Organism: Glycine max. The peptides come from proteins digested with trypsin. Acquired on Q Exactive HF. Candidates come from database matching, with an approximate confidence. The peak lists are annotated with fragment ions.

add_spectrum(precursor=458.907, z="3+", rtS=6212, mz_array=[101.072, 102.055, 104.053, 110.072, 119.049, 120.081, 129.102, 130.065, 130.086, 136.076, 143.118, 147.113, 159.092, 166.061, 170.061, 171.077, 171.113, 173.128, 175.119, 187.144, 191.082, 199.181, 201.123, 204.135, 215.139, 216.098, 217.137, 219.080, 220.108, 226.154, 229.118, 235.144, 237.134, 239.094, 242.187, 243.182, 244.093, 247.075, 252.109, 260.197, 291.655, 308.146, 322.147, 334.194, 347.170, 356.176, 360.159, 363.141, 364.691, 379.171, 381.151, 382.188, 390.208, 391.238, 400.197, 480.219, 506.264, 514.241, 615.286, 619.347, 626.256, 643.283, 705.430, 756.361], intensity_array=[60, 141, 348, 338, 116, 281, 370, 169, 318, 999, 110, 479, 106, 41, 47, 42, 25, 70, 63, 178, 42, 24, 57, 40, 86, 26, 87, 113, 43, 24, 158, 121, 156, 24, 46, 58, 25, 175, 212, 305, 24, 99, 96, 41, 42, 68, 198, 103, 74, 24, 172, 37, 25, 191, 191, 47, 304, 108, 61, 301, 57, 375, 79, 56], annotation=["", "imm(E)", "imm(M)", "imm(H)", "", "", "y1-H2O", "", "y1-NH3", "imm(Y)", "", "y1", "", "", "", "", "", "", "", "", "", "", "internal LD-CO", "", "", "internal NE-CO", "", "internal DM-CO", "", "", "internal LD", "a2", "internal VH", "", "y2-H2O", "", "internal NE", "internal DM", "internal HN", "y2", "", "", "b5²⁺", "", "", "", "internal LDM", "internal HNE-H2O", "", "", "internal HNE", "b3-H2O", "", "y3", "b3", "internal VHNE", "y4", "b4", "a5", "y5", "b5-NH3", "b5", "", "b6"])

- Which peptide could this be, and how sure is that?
  YVHNEILDMLK - 99%

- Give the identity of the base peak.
  That peak, m/z 136.076, is imm(Y): the immonium ion of tyrosine.

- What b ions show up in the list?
  b3, b4, b5 and b6.

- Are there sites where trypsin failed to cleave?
  No site was missed.

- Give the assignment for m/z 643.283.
  The m/z 643.283 peak is b5, meaning the first 5 residues (YVHNE), charge 1+.